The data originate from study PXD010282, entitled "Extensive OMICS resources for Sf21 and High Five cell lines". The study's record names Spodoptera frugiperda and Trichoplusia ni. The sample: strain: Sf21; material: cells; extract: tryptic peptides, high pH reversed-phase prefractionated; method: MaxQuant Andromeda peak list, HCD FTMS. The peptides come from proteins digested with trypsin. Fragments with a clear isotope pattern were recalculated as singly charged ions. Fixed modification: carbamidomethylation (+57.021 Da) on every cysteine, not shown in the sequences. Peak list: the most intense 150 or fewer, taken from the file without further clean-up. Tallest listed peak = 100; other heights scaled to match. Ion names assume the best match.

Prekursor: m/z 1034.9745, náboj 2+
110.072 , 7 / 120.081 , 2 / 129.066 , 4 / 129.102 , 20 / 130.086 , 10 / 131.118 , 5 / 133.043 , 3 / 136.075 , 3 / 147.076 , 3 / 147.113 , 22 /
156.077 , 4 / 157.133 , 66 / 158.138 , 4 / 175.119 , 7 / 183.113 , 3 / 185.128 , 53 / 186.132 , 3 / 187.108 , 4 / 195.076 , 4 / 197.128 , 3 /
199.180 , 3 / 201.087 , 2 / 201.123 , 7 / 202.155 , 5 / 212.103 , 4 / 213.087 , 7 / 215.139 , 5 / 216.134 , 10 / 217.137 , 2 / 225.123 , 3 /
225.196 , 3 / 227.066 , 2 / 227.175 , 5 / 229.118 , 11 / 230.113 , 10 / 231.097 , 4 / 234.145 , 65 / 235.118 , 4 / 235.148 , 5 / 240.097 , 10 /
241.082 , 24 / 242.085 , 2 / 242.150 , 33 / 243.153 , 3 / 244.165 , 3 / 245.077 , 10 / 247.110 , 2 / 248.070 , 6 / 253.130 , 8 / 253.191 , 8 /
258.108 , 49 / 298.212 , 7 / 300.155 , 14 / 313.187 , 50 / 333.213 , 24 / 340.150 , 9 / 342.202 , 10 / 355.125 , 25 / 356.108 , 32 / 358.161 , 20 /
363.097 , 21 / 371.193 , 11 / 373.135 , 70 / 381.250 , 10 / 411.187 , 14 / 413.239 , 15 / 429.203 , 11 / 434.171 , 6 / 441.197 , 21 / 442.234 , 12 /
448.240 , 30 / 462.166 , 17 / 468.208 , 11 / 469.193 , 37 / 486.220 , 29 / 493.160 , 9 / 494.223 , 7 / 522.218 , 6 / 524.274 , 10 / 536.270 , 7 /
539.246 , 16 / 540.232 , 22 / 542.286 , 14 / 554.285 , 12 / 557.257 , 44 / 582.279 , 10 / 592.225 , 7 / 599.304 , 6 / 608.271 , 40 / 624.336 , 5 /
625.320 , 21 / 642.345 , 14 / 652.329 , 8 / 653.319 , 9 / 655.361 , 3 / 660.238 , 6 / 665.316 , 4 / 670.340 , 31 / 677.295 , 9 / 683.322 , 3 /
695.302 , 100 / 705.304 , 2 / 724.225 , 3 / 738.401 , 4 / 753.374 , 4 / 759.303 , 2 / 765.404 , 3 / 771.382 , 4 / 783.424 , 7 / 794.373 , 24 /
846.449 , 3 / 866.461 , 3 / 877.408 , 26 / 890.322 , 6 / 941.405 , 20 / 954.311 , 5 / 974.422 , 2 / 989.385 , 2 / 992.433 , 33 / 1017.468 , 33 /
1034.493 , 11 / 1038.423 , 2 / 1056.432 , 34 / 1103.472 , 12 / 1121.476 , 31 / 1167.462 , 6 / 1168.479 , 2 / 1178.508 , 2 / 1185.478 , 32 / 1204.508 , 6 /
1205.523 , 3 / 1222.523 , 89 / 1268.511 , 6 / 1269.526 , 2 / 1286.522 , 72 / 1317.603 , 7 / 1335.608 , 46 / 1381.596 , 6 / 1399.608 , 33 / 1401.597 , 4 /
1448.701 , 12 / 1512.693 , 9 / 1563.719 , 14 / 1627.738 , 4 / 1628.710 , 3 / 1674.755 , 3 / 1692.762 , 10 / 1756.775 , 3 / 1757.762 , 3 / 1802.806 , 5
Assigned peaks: y1-H2O 129.102, y1-NH3 130.086, imm(C(cam)) 133.043, y1 147.113, a2 157.133, a2 13C 158.138, b2 185.128, b2 13C 186.132, VS internal 187.108, LT-H2O internal 197.128, LL-CO internal 199.180, DL-CO internal 201.123, TE-H2O internal 213.087, LT internal 215.139, y2-H2O 216.134, y2-H2O 13C 217.137, ED-H2O internal 227.066, LL internal 227.175, DL internal 229.118, QE-CO internal 230.113, TE internal 231.097, y2 234.145, y2 13C 235.148, QE-H2O internal 240.097, LQ internal 242.150, LQ internal 13C 243.153, ED internal 245.077, M(+15.99)V internal 247.110, SC internal 248.070, QE internal 258.108, b3 313.187, y3 333.213, EDL-H2O internal 340.150, DLL internal 342.202, QED-H2O internal 355.125, EDL internal 358.161, SCD internal 363.097, LQE internal 371.193, QED internal 373.135, b4 442.234, y4 448.240, VSCD internal 462.166, LQED internal 486.220, TEDM(+15.99) internal 493.160, b5-H2O 539.246, b5-NH3 540.232, b5 557.257, y5 608.271, a6 642.345, b6-H2O 652.329, b6-NH3 653.319, b6 670.340, y6-H2O 677.295, y6 695.302, b7 783.424, y7 794.373, b8-H2O 866.461, y8-CH4SO 877.408, y8 941.405, y9-CH4SO 992.433, y9-H2O 1038.423, y9 1056.432, y10-CH4SO 1121.476, y10-H2O 1167.462, y10 1185.478, y11-CH4SO 1222.523, y11-H2O 1268.511, y11 1286.522, y12-CH4SO 1335.608, y12-H2O 1381.596, y12 1399.608, y13-CH4SO 1448.701, y13 1512.693, y14-CH4SO 1563.719, y15-CH4SO 1692.762, y15 1756.775
Best candidate: ALQEDLLTEDM(+15.99)VSCDVSK
Confidence: firm
PTMs: oxidation on M11; Precursor error: +0.2 ppm; Share of listed intensity explained: 74%; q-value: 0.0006; Protein match: Phosphorylated adapter RNA export protein (LOC118266019, A0A2H1VB50); Neutral mass: 2067.934 Da; Order not fixed by the main ion series: A1-L2